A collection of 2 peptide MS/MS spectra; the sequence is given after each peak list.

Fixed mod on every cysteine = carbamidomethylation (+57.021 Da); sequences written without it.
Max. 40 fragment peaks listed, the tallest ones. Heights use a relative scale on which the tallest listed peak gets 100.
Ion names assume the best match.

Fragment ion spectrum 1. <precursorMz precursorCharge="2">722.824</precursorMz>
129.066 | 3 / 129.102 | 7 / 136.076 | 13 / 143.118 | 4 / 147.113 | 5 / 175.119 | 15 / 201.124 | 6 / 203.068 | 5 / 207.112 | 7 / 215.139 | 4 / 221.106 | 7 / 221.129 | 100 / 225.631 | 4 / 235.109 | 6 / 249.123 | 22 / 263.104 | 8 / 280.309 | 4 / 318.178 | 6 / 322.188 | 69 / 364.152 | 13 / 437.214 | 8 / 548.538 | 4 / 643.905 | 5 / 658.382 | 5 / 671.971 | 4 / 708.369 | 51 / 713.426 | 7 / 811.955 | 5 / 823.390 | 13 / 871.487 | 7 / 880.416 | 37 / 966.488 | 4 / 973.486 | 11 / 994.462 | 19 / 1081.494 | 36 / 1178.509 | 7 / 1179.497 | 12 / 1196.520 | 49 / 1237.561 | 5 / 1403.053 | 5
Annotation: 175.119 -> y1+ +R | 322.188 -> y2+ +F | 437.214 -> y3+ +D | 708.369 -> y6+ +GTI | 823.390 -> y7+ +D | 880.416 -> y8+ +G | 994.462 -> y9+ +N | 1081.494 -> y10+ +S | 1196.520 -> y11+ +D | 249.123 -> b2+ +TF | 364.152 -> b3+ +D | 1178.509 -> y11-H2O+ | 1179.497 -> y11-NH3+ | 221.129 -> a2+ | 203.068 -> int DS | 215.139 -> int TI | 235.109 -> int FD-CO | 263.104 -> int FD
Top hit: TFDSNGDGTIDFR
How sure: secure

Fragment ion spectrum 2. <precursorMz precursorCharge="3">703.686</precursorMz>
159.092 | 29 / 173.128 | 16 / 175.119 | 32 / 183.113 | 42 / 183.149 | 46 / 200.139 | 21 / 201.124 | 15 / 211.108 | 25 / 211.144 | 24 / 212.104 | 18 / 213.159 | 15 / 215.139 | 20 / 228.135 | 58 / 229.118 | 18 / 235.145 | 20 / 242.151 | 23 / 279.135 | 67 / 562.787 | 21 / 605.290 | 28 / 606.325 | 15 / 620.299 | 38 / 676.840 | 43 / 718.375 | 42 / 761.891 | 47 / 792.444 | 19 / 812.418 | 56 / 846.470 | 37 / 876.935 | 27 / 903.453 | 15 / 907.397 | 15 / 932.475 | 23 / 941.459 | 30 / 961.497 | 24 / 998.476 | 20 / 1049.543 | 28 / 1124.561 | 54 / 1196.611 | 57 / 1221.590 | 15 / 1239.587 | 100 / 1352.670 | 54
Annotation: 175.119 -> y1+ +R | 605.290 -> y5+ | 718.375 -> y6+ +L | 846.470 -> y7+ +K | 961.497 -> y8+ +D | 1124.561 -> y9+ +Y | 562.787 -> y9++ | 1239.587 -> y10+ +D | 620.299 -> y10++ | 1352.670 -> y11+ +I | 676.840 -> y11++ | 761.891 -> y13++ +GL | 812.418 -> y14++ +T | 876.935 -> y15++ +E | 941.459 -> y16++ +E | 998.476 -> y17++ +N | 228.135 -> b2+ +LN | 211.108 -> b2-NH3+ | 200.139 -> a2+ | 201.124 -> int ID-CO | 229.118 -> int ID
Top hit: LNEETGLIDYDKLEETAR
How sure: secure

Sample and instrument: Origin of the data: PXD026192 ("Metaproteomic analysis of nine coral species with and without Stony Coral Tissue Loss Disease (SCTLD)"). Experimental condition: organism: Colpophyllia natans; material: coral nubbin (tissue with skeleton). Proteolysis was carried out with trypsin. Spectrometer: Orbitrap Fusion Lumos.